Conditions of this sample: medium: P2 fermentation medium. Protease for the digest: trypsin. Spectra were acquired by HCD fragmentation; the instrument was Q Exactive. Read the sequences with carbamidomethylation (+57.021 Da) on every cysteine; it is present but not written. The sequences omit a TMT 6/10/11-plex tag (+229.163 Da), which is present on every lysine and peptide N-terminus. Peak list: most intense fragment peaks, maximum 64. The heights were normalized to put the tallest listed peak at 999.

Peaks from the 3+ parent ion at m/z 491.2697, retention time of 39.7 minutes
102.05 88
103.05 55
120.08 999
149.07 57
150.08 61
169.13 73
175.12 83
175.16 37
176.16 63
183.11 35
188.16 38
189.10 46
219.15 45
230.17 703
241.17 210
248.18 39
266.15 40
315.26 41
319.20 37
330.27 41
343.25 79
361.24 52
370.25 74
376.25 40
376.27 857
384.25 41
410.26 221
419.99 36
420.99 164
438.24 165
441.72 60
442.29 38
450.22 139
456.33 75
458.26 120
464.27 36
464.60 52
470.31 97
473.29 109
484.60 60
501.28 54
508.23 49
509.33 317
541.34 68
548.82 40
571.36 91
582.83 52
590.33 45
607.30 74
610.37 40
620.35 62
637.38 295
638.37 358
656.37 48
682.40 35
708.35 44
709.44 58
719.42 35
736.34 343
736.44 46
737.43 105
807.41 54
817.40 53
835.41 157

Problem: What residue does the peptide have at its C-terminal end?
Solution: Lysine, i.e. K.

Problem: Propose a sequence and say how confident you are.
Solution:
1. PT(ph)VEVFNK | 95%

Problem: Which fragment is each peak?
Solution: y1 (376.27), y3 (637.38), y3^2+ (319.20), y4 (736.44), b2 (508.23), b3 (607.30), b4 (736.34), b5 (835.41), y2-NH3 (473.29), y3-NH3 (620.35), y4-NH3 (719.42), b2-H3PO4 (410.26), b3-H3PO4 (509.33), b4-H3PO4 (638.37), b5-H3PO4 (737.43), b5-H2O (817.40), a4 (708.35), a5 (807.41), immonium E (102.05), immonium F (120.08), whole tag (230.17)

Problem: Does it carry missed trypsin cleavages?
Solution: No missed sites.

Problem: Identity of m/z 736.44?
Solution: Assignment for m/z 736.44: y4, i.e. the last 4 residues (VFNK), charge 1+.

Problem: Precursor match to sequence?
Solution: Against the calculated m/z of 491.2703, the error is -1.1 ppm.

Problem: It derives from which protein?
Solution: Large ribosomal subunit protein uL4 (rplD, Q97EH9), residues 2 to 9.